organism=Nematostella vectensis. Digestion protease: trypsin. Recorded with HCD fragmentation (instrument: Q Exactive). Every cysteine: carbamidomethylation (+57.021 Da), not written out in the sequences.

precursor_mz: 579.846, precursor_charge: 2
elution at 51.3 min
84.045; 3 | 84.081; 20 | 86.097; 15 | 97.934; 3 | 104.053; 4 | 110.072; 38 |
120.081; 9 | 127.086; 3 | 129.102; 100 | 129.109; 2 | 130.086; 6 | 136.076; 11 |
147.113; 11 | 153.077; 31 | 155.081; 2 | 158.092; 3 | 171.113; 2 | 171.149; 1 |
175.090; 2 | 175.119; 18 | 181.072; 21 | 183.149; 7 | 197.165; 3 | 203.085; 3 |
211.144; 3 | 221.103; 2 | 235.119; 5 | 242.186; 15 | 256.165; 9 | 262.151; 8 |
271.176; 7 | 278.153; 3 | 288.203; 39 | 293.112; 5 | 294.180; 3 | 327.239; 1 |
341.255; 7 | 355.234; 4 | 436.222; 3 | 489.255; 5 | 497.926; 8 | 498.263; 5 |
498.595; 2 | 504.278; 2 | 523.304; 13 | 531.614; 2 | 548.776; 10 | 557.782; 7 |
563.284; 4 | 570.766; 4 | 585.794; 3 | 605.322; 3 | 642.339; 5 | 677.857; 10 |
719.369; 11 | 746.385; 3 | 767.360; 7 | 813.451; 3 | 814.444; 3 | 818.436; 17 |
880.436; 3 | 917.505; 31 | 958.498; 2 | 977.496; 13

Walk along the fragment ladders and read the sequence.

Precursor m/z = 579.846, charge = 2+, neutral mass = 1157.677 Da.

From a start of water plus a proton (19.018), the y ions read from the C-terminal end:
y1 175.119: +156.101 = R
y2 262.151: +87.032 = S
y4 504.278: +242.127 = possibly E + L/I, or K + N
y5 605.322: +101.044 = T
y6 719.369: +114.047 = N
y7 818.436: +99.067 = V
y8 917.505: +99.069 = V
Last y -> MH+ (whole peptide): 241.18 = possibly K + L/I

For the b series, read from the N-terminus and start from a proton (1.007):
b2 242.186: +241.179 = possibly K + L/I
b3 341.255: +99.069 = V

These singly charged ions give only part of the sequence: [241.179 Da]VVNT[242.127 Da]SR.

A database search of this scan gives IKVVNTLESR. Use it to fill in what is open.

IK accounts for the 241.179 gap (calc. 241.179).
LE accounts for the 242.127 gap (calc. 242.127).
Calculated mass 1157.677 Da; observed 1157.677 Da.

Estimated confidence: 0.99
Labelled peaks: imm(E-18) (84.045), imm(K-17) (84.081), imm(L/I) (86.097), y1-17 (158.092), y1 (175.119), b2 (242.186), y2 (262.151), int KVV (327.239), b3 (341.255), y4 (504.278), y9^2 (523.304), y5 (605.322), y6 (719.369), y7 (818.436), y8 (917.505)